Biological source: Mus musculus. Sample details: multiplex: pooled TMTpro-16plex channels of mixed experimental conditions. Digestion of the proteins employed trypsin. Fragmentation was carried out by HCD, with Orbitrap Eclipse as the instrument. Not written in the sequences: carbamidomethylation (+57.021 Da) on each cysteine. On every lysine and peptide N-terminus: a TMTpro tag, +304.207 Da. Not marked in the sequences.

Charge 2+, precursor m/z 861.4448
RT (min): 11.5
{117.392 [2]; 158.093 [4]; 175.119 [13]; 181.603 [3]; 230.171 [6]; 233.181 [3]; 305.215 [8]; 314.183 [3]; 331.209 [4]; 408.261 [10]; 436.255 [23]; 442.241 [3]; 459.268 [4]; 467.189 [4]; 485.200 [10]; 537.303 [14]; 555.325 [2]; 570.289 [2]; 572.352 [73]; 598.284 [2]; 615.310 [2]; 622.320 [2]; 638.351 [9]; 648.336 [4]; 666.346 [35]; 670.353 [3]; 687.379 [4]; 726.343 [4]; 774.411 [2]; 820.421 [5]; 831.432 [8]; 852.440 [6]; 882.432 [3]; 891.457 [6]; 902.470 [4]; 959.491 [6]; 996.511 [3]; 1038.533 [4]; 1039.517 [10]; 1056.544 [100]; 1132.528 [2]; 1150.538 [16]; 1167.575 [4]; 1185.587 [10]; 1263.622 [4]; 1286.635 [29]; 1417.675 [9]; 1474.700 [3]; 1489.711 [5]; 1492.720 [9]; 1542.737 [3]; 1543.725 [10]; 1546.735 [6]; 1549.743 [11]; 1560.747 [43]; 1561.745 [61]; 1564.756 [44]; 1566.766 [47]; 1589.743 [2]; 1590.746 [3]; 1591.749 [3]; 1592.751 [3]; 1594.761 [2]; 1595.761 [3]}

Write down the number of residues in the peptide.
Residues: 14.

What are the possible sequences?
MTEPGAGSDLQGVR
Reliability: very strong
Alternatives: n/a

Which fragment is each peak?
y1 175.119, y3 331.209, y4 459.268, y5 572.352, y6 687.379, y7 774.411, y8 831.432, y9 902.470, y10 959.491, y11 1056.544, y12 1185.587, y13 1286.635, b1 436.255, b2 537.303, b3 666.346, b5 820.421, b6 891.457, b9 1150.538, b10 1263.622, y1-NH3 158.093, y3-NH3 314.183, y4-NH3 442.241, y5-NH3 555.325, y6-NH3 670.353, y11-H2O 1038.533, y11-NH3 1039.517, y12-H2O 1167.575, b3-H2O 648.336, b9-H2O 1132.528, a1 408.261, a3 638.351, parent-H2O^2+ 852.440, internal PGAGSD 485.200, intact tag 305.215